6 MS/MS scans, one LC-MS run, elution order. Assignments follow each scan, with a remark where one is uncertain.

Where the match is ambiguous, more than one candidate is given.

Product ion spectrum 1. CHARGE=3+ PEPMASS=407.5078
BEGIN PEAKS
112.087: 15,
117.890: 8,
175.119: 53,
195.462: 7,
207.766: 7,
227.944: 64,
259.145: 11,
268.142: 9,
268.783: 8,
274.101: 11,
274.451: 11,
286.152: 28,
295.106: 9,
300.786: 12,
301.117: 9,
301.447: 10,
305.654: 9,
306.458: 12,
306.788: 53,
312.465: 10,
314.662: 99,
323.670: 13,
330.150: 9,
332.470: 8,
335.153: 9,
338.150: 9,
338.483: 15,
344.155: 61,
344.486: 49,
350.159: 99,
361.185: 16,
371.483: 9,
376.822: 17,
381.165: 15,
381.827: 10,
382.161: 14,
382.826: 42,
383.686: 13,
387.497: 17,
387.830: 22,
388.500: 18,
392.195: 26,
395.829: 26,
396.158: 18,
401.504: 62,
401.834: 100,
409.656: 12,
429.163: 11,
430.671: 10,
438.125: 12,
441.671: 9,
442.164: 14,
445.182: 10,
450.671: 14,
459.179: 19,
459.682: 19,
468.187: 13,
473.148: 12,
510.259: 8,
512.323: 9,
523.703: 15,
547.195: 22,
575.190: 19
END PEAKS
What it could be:
1) GDINHERGER with a calcium ion in place of two protons (+37.947 Da) (unlocalised) (0.90)
Precursor neutral mass: 1219.502 Da
Fragment annotation:
immonium R-NH3: 112.087
y1: 175.119
y4²⁺: 259.145
y2-H2O: 286.152
y5-H2O²⁺: 314.662
y5²⁺: 323.670
y3-NH3: 344.155
y3: 361.185
y6-NH3²⁺: 383.686
y9³⁺: 388.500
y6²⁺: 392.195
p-H2O³⁺: 401.504
p-NH3³⁺: 401.834
b7²⁺: 430.671
b4: 438.125
b8-NH3²⁺: 450.671
b8²⁺: 459.179
b8²⁺ 13C: 459.682
b9²⁺: 523.703
a5: 547.195
b5: 575.190

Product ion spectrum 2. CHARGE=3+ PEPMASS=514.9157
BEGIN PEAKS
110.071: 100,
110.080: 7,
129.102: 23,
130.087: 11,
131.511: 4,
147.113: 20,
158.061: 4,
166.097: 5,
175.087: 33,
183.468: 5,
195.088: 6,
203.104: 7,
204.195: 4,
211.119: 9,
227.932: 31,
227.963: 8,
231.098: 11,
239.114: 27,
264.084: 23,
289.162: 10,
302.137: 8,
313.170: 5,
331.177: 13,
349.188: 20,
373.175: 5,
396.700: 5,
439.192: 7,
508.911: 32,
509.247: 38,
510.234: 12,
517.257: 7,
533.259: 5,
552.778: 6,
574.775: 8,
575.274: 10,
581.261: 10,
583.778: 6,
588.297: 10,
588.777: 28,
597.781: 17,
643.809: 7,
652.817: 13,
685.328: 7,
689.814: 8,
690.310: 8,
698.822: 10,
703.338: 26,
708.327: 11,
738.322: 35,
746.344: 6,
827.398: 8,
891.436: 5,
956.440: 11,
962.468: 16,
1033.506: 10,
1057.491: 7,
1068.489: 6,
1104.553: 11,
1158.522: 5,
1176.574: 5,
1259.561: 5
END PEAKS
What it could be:
1) HTEAAAAQREEW(+15.99)K (0.90)
Modifications: oxidation on W12; Precursor neutral mass: 1541.725 Da
Fragment annotation:
immonium H: 110.071
y1-H2O: 129.102
y1-NH3: 130.087
y1: 147.113
int. TE-CO: 203.104
a2: 211.119
int. TE: 231.098
b2: 239.114
int. TEA: 302.137
y2-H2O: 331.177
y2: 349.188
int. TEAA: 373.175
b4: 439.192
p-H2O³⁺: 508.911
p-NH3³⁺: 509.247
b5: 510.234
y8²⁺: 517.257
b10²⁺: 533.259
y9²⁺: 552.778
b6: 581.261
y10²⁺: 588.297
b11-H2O²⁺: 588.777
b11²⁺: 597.781
y11-H2O²⁺: 643.809
y11²⁺: 652.817
b12-H2O²⁺: 689.814
b12-NH3²⁺: 690.310
b12²⁺: 698.822
y12²⁺: 703.338
y5-NH3: 746.344
y6: 891.436
y7: 962.468
y8: 1033.506
y9: 1104.553

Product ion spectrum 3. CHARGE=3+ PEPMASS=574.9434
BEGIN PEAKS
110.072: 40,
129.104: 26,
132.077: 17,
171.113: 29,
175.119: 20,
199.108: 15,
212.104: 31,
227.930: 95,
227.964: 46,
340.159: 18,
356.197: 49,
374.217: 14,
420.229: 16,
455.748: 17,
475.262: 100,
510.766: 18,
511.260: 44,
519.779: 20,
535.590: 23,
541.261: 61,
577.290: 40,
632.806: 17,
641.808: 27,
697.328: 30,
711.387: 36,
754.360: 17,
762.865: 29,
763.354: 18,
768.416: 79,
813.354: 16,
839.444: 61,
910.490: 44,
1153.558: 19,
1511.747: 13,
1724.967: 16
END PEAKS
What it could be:
1) TPNQEDQAAGHVTQAR (0.99)
Modifications: none; Precursor neutral mass: 1721.808 Da; Specificity: one end was not made by the enzyme
Fragment annotation:
immonium H: 110.072
a2: 171.113
y1: 175.119
b2: 199.108
int. PN: 212.104
y6²⁺: 356.197
y3: 374.217
y8²⁺: 420.229
y9²⁺: 455.748
y4: 475.262
y10-H2O²⁺: 510.766
y10-NH3²⁺: 511.260
y10²⁺: 519.779
y15³⁺: 541.261
y11²⁺: 577.290
y12-H2O²⁺: 632.806
y12²⁺: 641.808
y13-NH3²⁺: 697.328
y6: 711.387
y14-NH3²⁺: 754.360
y14²⁺: 762.865
y7: 768.416
y8: 839.444
y9: 910.490
y11: 1153.558

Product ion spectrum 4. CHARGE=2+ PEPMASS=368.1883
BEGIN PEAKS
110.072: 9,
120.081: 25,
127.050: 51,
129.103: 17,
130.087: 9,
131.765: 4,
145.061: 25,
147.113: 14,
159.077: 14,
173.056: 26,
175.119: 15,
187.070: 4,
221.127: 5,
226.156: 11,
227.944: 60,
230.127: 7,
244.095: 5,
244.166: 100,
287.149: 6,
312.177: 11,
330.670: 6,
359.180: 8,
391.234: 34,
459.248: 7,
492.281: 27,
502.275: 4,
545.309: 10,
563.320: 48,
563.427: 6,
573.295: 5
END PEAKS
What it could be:
1) GDATFPK (0.99)
Modifications: none; Precursor neutral mass: 734.362 Da; Specificity: one end was not made by the enzyme
Fragment annotation:
immonium F: 120.081
y1-H2O: 129.103
y1-NH3: 130.087
a2: 145.061
y1: 147.113
int. DA-CO: 159.077
b2: 173.056
int. DA: 187.070
y2-H2O: 226.156
b3: 244.095
y2: 244.166
y6-H2O²⁺: 330.670
p-H2O²⁺: 359.180
y3: 391.234
y4: 492.281
y5-H2O: 545.309
y5: 563.320

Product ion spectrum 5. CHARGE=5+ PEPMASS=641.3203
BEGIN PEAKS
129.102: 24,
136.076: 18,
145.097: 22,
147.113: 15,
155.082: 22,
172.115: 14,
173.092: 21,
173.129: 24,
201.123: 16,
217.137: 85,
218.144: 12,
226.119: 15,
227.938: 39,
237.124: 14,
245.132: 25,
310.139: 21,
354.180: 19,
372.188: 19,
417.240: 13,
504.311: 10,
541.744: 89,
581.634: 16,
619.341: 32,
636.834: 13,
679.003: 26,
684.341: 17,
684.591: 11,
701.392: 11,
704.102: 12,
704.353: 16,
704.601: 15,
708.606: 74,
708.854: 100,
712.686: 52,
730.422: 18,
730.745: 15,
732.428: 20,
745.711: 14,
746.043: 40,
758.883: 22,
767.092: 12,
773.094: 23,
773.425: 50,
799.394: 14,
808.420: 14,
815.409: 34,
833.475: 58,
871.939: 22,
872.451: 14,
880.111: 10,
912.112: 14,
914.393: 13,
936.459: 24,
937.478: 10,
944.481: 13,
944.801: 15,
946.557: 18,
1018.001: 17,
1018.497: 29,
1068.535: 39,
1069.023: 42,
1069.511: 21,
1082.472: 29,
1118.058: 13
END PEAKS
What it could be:
1) ATAGAPPDSSLVTYELHSRPEQ(+0.98)DKFSQAAK (0.50)
2) ATAGAPPDSSLVTYELHSRPEQDKFSQ(+0.98)AAK (0.30)
The peaks do not settle the modification site.
Precursor neutral mass: 3201.565 Da
Fragment annotation (best match):
y1-H2O: 129.102
immonium Y: 136.076
y3²⁺: 145.097
y1: 147.113
b2-H2O: 155.082
b2: 173.092
y2-NH3: 201.123
b3-H2O: 226.119
int. PPD: 310.139
b5-H2O: 354.180
b5: 372.188
y4: 417.240
y15³⁺: 581.634
y17³⁺: 679.003
b20³⁺: 684.341
y18³⁺: 712.686
y19³⁺: 745.711
y14²⁺: 815.409
y15²⁺: 871.939
y24³⁺: 912.112
y16²⁺: 936.459
y25³⁺: 944.481
y17²⁺: 1018.001
y17²⁺ 13C: 1018.497
y18²⁺: 1068.535
y19²⁺: 1118.058

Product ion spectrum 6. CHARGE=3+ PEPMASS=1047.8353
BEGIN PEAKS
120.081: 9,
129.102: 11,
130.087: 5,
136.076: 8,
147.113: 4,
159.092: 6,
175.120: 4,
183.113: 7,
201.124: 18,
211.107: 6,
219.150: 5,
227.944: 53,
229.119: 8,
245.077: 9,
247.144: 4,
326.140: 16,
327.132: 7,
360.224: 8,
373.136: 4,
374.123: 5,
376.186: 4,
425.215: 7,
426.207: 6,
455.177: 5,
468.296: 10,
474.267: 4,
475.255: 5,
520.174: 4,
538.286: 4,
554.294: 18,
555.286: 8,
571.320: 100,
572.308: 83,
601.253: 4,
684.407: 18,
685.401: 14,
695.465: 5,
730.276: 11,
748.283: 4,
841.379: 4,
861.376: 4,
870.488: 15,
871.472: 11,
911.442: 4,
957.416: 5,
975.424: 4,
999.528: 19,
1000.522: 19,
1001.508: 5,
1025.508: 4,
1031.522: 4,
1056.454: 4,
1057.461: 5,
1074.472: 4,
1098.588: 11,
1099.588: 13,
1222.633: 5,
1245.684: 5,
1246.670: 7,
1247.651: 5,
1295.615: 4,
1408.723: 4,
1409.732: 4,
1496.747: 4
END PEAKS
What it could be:
1) EVDEQM(+15.99)LNVQNKNSSYFVEWIPN(+0.98)NVK (0.80)
2) EVDEQM(+15.99)LNVQNKNSSYFVEWIPNN(+0.98)VK (0.15)
The peaks do not settle the modification site.
Precursor neutral mass: 3140.484 Da
Fragment annotation (best match):
immonium F: 120.081
y1-H2O: 129.102
y1-NH3: 130.087
immonium Y: 136.076
y1: 147.113
immonium W: 159.092
a2: 201.124
b2-H2O: 211.107
int. FV-CO: 219.150
b2: 229.119
int. DE: 245.077
int. FV: 247.144
b3-H2O: 326.140
int. PN(+0.98)N: 327.132
y3: 360.224
int. DEQ: 373.136
b4-H2O: 455.177
y4: 475.255
int. DEQM(+15.99): 520.174
y5-NH3: 555.286
y5: 572.308
b5: 601.253
y6: 685.401
b6-H2O: 730.276
b6: 748.283
b7: 861.376
y7: 871.472
b8-H2O: 957.416
b8: 975.424
y8: 1000.522
y17-H2O²⁺: 1025.508
b9-H2O: 1056.454
b9-NH3: 1057.461
b9: 1074.472
y9: 1099.588
y10: 1246.670
y11: 1409.732
y12: 1496.747

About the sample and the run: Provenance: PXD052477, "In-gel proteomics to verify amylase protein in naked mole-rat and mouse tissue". The study's record names Mus musculus and Heterocephalus glaber. The study asks how naked mole-rat hearts handle glycogen under anoxia and whether amylase protein is present in naked mole-rat and mouse organs. Heart, liver and brain homogenates from both species were separated by SDS-PAGE, and bands in the expected amylase size ranges were excised and analysed by proteomics to verify amylase. The sample: extract: in-gel tryptic digest. Digestion: trypsin. The peptide ions were fragmented by HCD; the mass spectrometer was Orbitrap Exploris 480.